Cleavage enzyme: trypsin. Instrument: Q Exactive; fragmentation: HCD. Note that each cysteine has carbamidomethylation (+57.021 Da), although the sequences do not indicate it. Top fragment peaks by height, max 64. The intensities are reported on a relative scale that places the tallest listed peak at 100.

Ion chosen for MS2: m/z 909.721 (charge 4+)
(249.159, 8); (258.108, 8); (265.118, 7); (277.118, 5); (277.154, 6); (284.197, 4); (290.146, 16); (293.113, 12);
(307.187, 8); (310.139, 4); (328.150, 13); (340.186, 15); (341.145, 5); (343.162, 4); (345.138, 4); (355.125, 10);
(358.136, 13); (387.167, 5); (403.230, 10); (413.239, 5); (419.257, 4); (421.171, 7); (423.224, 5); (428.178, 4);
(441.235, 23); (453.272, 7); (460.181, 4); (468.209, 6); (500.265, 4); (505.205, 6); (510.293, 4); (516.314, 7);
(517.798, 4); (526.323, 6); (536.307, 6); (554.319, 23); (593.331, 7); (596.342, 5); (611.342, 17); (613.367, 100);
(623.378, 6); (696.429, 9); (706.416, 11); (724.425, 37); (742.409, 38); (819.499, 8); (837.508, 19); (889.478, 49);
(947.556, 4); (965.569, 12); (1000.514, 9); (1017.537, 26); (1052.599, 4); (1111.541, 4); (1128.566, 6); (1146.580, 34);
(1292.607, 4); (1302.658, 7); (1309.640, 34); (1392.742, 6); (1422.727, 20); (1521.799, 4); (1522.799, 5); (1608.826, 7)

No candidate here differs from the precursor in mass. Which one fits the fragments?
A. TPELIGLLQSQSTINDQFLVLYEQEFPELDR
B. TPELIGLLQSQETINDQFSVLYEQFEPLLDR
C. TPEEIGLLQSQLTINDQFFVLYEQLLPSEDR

The peptide is TPELIGLLQSQETINDQFSVLYEQFEPLLDR (B). How many b and y ions match? 11 for A, 21 for B and 3 for C.

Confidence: 99%
Marked peaks:
290.146,y2
403.230,y3
516.314,y4
613.367,y5
307.187,y5++
742.409,y6
889.478,y7
1017.537,y8
1146.580,y9
1309.640,y10
1422.727,y11
1521.799,y12
1608.826,y13
328.150,b3
441.235,b4
554.319,b5
611.342,b6
724.425,b7
837.508,b8
965.569,b9
1052.599,b10
596.342,y5-NH3
1000.514,y8-NH3
500.265,y8-H2O++
1128.566,y9-H2O
310.139,b3-H2O
423.224,b4-H2O
536.307,b5-H2O
593.331,b6-H2O
706.416,b7-H2O
819.499,b8-H2O
947.556,b9-H2O
1392.742,b13-H2O
413.239,a4
526.323,a5
696.429,a7
249.159,int LY-CO
258.108,int QE
265.118,int YE-CO
277.118,int FE
277.154,int LY
284.197,int LIG
293.113,int YE
340.186,int PEL
343.162,int IND
345.138,int SQE
358.136,int NDQ
421.171,int YEQ
453.272,int PELI
505.205,int NDQF
510.293,int PELIG
623.378,int PELIGL
1522.799,y12 13C